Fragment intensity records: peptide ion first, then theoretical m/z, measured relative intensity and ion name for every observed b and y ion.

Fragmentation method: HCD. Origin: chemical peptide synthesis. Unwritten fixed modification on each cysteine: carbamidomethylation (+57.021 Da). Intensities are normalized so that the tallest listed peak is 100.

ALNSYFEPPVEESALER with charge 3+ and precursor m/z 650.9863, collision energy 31
175.119 21 y(1)
185.128 13 b(2)
288.161 3 y(5)++
299.171 3 b(3)
304.162 15 y(2)
417.246 24 y(3)
488.283 23 y(4)
515.264 21 y(9)++
549.267 7 b(5)
563.791 97 y(10)++
575.315 56 y(5)
628.312 2 y(11)++
696.335 12 b(6)
704.357 57 y(6)
825.378 20 b(7)
833.400 100 y(7)
922.430 11 b(8)
932.468 25 y(8)
1029.521 31 y(9)
1118.552 4 b(10)
1126.574 13 y(10)
1255.616 2 y(11)

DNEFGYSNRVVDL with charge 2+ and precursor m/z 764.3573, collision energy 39
132.102 9 y(1)
230.077 100 b(2)
247.129 16 y(2)
346.197 1 y(3)
359.120 30 b(3)
506.188 1 b(4)
563.210 2 b(5)
585.301 1 y(10)++
601.367 5 y(5)
715.410 7 y(6)
802.442 25 y(7)
965.505 11 y(8)
1022.527 44 y(9)
1083.449 9 b(9)
1169.595 20 y(10)
1182.517 2 b(10)
1281.586 2 b(11)
1298.638 3 y(11)
1396.613 1 b(12)

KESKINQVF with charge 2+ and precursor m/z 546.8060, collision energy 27
166.086 13 y(1)
258.145 4 b(2)
265.155 14 y(2)
345.177 5 b(3)
350.703 3 b(6)++
393.213 2 y(3)
414.732 15 b(7)++
464.267 100 b(8)++
473.272 11 b(4)
507.256 3 y(4)
586.356 11 b(5)
620.340 1 y(5)
700.399 7 b(6)
748.435 2 y(6)
828.457 17 b(7)
835.467 16 y(7)
927.526 7 b(8)
964.510 18 y(8)

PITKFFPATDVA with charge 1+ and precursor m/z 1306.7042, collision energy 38
189.123 12 y(2)
211.144 97 b(2)
312.192 100 b(3)
440.287 40 b(4)
573.288 13 y(6)
587.355 65 b(5)
734.424 24 b(6)

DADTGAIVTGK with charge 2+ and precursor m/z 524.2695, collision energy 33
147.113 45 y(1)
187.071 100 b(2)
204.134 22 y(2)
302.098 34 b(3)
305.182 58 y(3)
404.250 39 y(4)
517.334 27 y(5)
588.372 14 y(6)
645.393 91 y(7)
746.441 64 y(8)
861.468 83 y(9)

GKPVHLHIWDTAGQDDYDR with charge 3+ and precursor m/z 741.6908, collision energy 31
175.119 47 y(1)
186.124 59 b(2)
227.108 15 y(3)++
290.146 6 y(2)
342.135 6 y(5)++
385.227 14 b(7)++
441.769 12 b(8)++
453.209 40 y(3)
519.304 6 b(5)
534.809 4 b(9)++
568.236 32 y(4)
592.322 14 b(10)++
632.388 7 b(6)
642.846 8 b(11)++
678.365 8 b(12)++
683.263 38 y(5)
706.875 3 b(13)++
769.447 18 b(7)
796.342 12 y(13)++
811.322 17 y(6)
852.884 4 y(14)++
868.343 100 y(7)
882.531 19 b(8)
921.414 23 y(15)++
939.380 40 y(8)
967.463 4 b(17)++
970.948 9 y(16)++
1019.474 68 y(17)++
1040.428 54 y(9)
1155.455 47 y(10)
1183.637 4 b(10)
1341.534 49 y(11)
1355.722 3 b(12)
1454.618 18 y(12)
1591.677 21 y(13)
1704.761 3 y(14)

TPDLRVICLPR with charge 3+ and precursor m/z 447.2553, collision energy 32
136.589 1 y(2)++
175.119 8 y(1)
199.108 2 b(2)
272.172 7 y(2)
273.147 1 y(4)++
292.164 1 b(5)++
314.135 1 b(3)
341.698 1 b(6)++
385.256 4 y(3)
457.274 5 y(7)++
478.255 1 b(8)++
513.816 100 y(8)++
545.286 13 y(4)
571.329 95 y(9)++
583.320 1 b(5)
583.324 1 b(10)++
619.856 40 y(10)++
658.370 6 y(5)
682.388 1 b(6)
757.439 5 y(6)

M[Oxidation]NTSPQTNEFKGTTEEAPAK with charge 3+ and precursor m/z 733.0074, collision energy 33
147.113 15 y(1)
218.150 4 y(2)
262.086 57 b(2)
315.203 76 y(3)
363.133 14 b(3)
386.240 19 y(4)
450.165 6 b(4)
515.282 10 y(5)
516.272 10 y(10)++
589.806 7 y(11)++
711.349 10 y(13)++
745.373 8 y(7)
761.873 22 y(14)++
825.902 13 y(15)++
846.420 6 y(8)
874.429 100 y(16)++
903.442 46 y(9)
917.945 53 y(17)++
968.468 25 y(18)++
1031.537 11 y(10)
1178.605 10 y(11)
1421.691 8 y(13)
1522.738 8 y(14)

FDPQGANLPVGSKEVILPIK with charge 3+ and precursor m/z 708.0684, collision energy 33
147.113 33 y(1)
260.197 8 y(2)
263.103 20 b(2)
357.250 100 y(3)
360.155 1 b(3)
470.334 25 y(4)
488.214 1 b(4)
513.832 1 y(9)++
542.342 11 y(10)++
545.235 3 b(5)
583.418 10 y(5)
591.876 4 y(11)++
616.273 1 b(6)
640.403 61 y(12)++
682.486 12 y(6)
696.945 10 y(13)++
753.966 7 y(14)++
789.485 8 y(15)++
811.529 25 y(7)
817.996 63 y(16)++
882.025 18 y(17)++
930.551 21 y(18)++
939.624 5 y(8)
1026.656 4 y(9)
1083.677 25 y(10)
1182.746 8 y(11)
1279.798 54 y(12)
1392.882 1 y(13)

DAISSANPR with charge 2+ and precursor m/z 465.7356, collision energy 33
175.119 9 y(1)
187.071 19 b(2)
272.172 7 y(2)
300.155 5 b(3)
386.215 5 y(3)
457.252 10 y(4)
544.284 23 y(5)
631.316 100 y(6)
744.400 14 y(7)
756.352 4 b(8)

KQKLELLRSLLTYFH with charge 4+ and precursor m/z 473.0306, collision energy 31
156.077 100 y(1)
233.608 2 y(3)++
249.674 1 b(4)++
257.161 5 b(2)
284.132 6 y(4)++
303.145 35 y(2)
314.195 1 b(5)++
337.222 1 b(8)+++
340.674 2 y(5)++
366.233 3 b(9)+++
370.737 1 b(6)++
385.256 4 b(3)
403.927 6 b(10)+++
427.279 1 b(7)++
441.622 2 b(11)+++
466.208 23 y(3)
475.305 2 b(12)+++
498.340 1 b(4)
518.782 3 y(8)++
544.987 3 y(13)+++
548.846 3 b(9)++
567.256 36 y(4)
575.324 18 y(9)++
587.673 3 y(14)+++
605.388 24 b(10)++
627.382 2 b(5)
631.866 23 y(10)++
661.930 10 b(11)++
680.340 6 y(5)
696.388 13 y(11)++
712.453 14 b(12)++
752.930 6 y(12)++
793.985 6 b(13)++
880.456 1 y(7)
1423.900 1 b(12)

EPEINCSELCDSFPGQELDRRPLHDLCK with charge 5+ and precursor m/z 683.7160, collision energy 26
147.113 6 y(1)
227.103 3 b(2)
307.143 5 y(2)
398.889 2 y(9)+++
420.228 10 y(3)
469.229 2 b(4)
583.272 6 b(5)
597.830 14 y(9)++
611.984 67 y(15)+++
661.007 18 y(16)+++
672.313 2 y(5)
690.018 31 y(17)+++
728.360 70 y(18)+++
743.303 6 b(6)
781.704 100 y(19)+++
819.398 24 y(20)+++
862.413 7 y(21)+++
868.947 3 y(14)++
891.423 7 y(22)+++
917.473 33 y(15)++
959.378 26 b(8)
991.007 4 y(16)++
1020.476 2 y(25)+++
1034.523 7 y(17)++
1072.462 7 b(9)
1092.037 6 y(18)++
1172.052 4 y(19)++

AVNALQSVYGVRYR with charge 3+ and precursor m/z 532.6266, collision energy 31
171.113 11 b(2)
175.119 2 y(1)
285.156 9 b(3)
325.690 1 y(5)++
338.182 1 y(2)
356.193 4 b(4)
407.222 2 y(6)++
456.756 2 y(7)++
469.277 1 b(5)
494.283 1 y(3)
500.272 12 y(8)++
564.301 30 y(9)++
620.844 37 y(10)++
650.373 1 y(5)
656.362 29 y(11)++
713.383 100 y(12)++
762.918 2 y(13)++
813.437 2 y(6)
912.505 1 y(7)
999.537 2 y(8)
1127.596 1 y(9)

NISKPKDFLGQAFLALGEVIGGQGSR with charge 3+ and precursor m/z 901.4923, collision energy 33
175.119 7 y(1)
228.134 31 b(2)
262.151 1 y(2)
315.166 8 b(3)
319.172 5 y(3)
443.261 2 b(4)
447.231 3 y(4)
504.252 11 y(5)
561.274 38 y(6)
614.838 3 b(11)++
650.356 10 b(12)++
674.358 37 y(7)
702.386 5 y(14)++
723.891 7 b(13)++
773.426 25 y(8)
780.433 6 b(14)++
783.436 2 b(7)
815.951 9 b(15)++
901.004 8 b(17)++
902.469 24 y(9)
930.504 2 b(8)
959.490 100 y(10)
965.525 2 b(18)++
1043.588 6 b(9)
1072.575 50 y(11)
1100.610 3 b(10)
1143.612 42 y(12)
1228.668 3 b(11)
1256.696 18 y(13)
1299.706 5 b(12)
1403.764 14 y(14)
1446.774 3 b(13)
1474.801 4 y(15)